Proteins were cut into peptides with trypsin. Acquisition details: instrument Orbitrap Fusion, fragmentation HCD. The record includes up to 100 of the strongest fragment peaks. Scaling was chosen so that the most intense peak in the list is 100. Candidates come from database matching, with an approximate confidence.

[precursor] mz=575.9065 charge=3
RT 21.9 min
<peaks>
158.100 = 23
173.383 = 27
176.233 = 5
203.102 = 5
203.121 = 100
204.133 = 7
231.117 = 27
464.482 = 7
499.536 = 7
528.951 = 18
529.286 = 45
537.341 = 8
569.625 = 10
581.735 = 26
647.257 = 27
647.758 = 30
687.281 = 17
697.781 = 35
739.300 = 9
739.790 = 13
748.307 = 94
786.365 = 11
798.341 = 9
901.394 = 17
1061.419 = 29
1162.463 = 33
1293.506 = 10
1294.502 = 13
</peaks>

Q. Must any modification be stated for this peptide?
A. Yes, as follows: carbamidomethylation on C7 and carbamidomethylation on C10.

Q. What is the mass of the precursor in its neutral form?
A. Using (m/z − 1.00728) × 3, the mass is 1724.698 Da.

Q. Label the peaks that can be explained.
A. 203.10 = int. TT; 203.12 = a2; 204.13 = y2; 231.12 = b2; 581.74 = y10++; 647.26 = y11++; 647.76 = y11++ isotope; 687.28 = y6; 697.78 = y12++; 739.30 = y13-H2O++; 739.79 = y13-NH3++; 748.31 = y13++; 786.37 = y7; 901.39 = y8; 1061.42 = y9; 1162.46 = y10; 1293.51 = y11; 1294.50 = y11 isotope

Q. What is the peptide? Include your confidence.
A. MVTTMTC[+57.0215]DVC[+57.0215]HGEGK
Confidence in the match: near certain, 99%

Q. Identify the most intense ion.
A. m/z 203.121 is due to a2, that is, the first 2 residues (MV), charge 1+, minus CO.

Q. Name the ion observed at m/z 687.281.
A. m/z 687.281, ion y6, the last 6 residues (CHGEGK), charge 1+.

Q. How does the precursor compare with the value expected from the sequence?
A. Taking 575.9070 as the calculated m/z, the error equals -0.8 ppm.

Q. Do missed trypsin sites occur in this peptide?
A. The peptide contains none.